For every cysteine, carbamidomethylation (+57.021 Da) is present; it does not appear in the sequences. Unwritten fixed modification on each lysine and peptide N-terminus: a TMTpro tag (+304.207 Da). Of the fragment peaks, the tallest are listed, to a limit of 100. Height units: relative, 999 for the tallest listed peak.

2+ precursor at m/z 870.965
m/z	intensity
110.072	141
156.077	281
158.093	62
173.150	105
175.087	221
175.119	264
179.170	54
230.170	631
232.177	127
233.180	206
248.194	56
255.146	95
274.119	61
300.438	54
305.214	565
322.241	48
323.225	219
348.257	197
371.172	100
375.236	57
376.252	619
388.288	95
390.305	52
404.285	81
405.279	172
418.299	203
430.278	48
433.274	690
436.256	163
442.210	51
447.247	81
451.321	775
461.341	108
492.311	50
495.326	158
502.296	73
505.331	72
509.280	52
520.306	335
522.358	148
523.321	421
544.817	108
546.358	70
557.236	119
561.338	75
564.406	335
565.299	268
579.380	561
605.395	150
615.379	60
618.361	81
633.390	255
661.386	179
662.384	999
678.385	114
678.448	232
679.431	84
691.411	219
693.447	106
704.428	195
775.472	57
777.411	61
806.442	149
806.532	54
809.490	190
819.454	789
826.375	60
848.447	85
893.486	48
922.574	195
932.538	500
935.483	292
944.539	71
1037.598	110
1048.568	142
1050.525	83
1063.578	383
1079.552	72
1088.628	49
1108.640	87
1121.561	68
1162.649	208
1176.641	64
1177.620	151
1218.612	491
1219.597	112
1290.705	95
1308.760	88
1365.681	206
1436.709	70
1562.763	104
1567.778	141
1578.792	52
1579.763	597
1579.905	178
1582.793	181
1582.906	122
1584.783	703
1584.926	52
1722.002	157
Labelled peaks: 158.093 y1-NH3, 175.119 y1, 305.214 tag ion, 348.257 a1, 371.172 int(PAW[Oxidation]), 375.236 y3, 376.252 b1, 442.210 int(PAW[Oxidation]A), 495.326 a2, 523.321 b2, 557.236 int(PAW[Oxidation]AD), 561.338 y5, 662.384 y6, 691.411 b4, 777.411 y7, 848.447 y8, 893.486 b5, 1050.525 y9, 1079.552 b7, 1121.561 y10, 1218.612 y11, 1365.681 y12
Call: AFPAW[Oxidation]ADTSVLSR, strong, 90%
Mods: oxidation on W5
Formula: C73[13C]7H122N18[15N]2O23
Calculated monoisotopic mass: 1739.9167 Da
Explained intensity: 26%
Cleavages seen: 10 of 12
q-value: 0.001
Measured neutral mass: 1739.915 Da
Residues whose order the peaks leave open: S9-V10, L11-S12

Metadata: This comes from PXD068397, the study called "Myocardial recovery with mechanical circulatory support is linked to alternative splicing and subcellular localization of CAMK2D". Biological source: Homo sapiens. Peptides were generated by digestion with trypsin. Which instrument? Q Exactive HF-X. The peak lists were processed by MaxQuant, which moves fragments of known charge to their 1+ m/z.